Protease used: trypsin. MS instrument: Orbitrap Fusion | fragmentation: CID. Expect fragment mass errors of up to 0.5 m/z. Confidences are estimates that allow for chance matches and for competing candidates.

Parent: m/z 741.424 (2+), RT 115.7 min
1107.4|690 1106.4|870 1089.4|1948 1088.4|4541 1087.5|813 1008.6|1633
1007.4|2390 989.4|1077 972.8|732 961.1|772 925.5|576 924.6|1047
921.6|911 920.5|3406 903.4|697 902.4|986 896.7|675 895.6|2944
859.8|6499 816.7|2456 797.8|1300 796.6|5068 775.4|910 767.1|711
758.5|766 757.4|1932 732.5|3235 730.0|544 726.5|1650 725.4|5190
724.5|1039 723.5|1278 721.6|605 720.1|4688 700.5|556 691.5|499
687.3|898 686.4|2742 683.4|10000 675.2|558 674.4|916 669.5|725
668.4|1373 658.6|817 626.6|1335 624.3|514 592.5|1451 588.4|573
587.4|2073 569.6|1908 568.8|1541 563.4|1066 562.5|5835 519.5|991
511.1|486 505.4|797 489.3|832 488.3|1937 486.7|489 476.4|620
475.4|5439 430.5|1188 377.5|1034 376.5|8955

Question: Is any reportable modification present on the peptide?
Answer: Yes, it carries a TMT 6/10/11-plex tag on K12.

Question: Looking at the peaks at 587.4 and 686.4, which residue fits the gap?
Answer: Spacing 99.0 -> valine (V), residue mass 99.1.

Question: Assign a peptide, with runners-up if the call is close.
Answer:
1. TAVDSLVAYSVK[TMT6plex], confident

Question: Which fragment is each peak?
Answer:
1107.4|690 [unassigned] 1106.4|870 [unassigned] 1089.4|1948 [unassigned] 1088.4|4541 [unassigned] 1087.5|813 [unassigned] 1008.6|1633 [y7]
1007.4|2390 [b10] 989.4|1077 [unassigned] 972.8|732 [unassigned] 961.1|772 [unassigned] 925.5|576 [unassigned] 924.6|1047 [unassigned]
921.6|911 [b9 M+1] 920.5|3406 [b9] 903.4|697 [unassigned] 902.4|986 [unassigned] 896.7|675 [y6 M+1] 895.6|2944 [y6]
859.8|6499 [unassigned] 816.7|2456 [unassigned] 797.8|1300 [y5 M+1] 796.6|5068 [y5] 775.4|910 [unassigned] 767.1|711 [unassigned]
758.5|766 [b8 M+1] 757.4|1932 [b8] 732.5|3235 [prec-H2O(2+)] 730.0|544 [unassigned] 726.5|1650 [y4 M+1] 725.4|5190 [y4]
724.5|1039 [unassigned] 723.5|1278 [unassigned] 721.6|605 [unassigned] 720.1|4688 [unassigned] 700.5|556 [unassigned] 691.5|499 [unassigned]
687.3|898 [b7 M+1] 686.4|2742 [b7] 683.4|10000 [unassigned] 675.2|558 [unassigned] 674.4|916 [unassigned] 669.5|725 [b7-H2O M+1]
668.4|1373 [b7-H2O] 658.6|817 [unassigned] 626.6|1335 [unassigned] 624.3|514 [unassigned] 592.5|1451 [unassigned] 588.4|573 [b6 M+1]
587.4|2073 [b6] 569.6|1908 [unassigned] 568.8|1541 [unassigned] 563.4|1066 [y3 M+1] 562.5|5835 [y3] 519.5|991 [unassigned]
511.1|486 [unassigned] 505.4|797 [unassigned] 489.3|832 [unassigned] 488.3|1937 [unassigned] 486.7|489 [unassigned] 476.4|620 [y2 M+1]
475.4|5439 [y2] 430.5|1188 [unassigned] 377.5|1034 [y1 M+1] 376.5|8955 [y1]

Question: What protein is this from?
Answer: Cytoskeleton-associated protein 4 (Ckap4, Q8BMK4), residues 528 to 539.

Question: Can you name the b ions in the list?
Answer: b6, b7, b8, b9 and b10.

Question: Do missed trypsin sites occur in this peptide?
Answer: Missed cleavages: none.

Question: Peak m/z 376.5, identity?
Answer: m/z 376.5 represents y1, namely the last residue (K), charge 1+.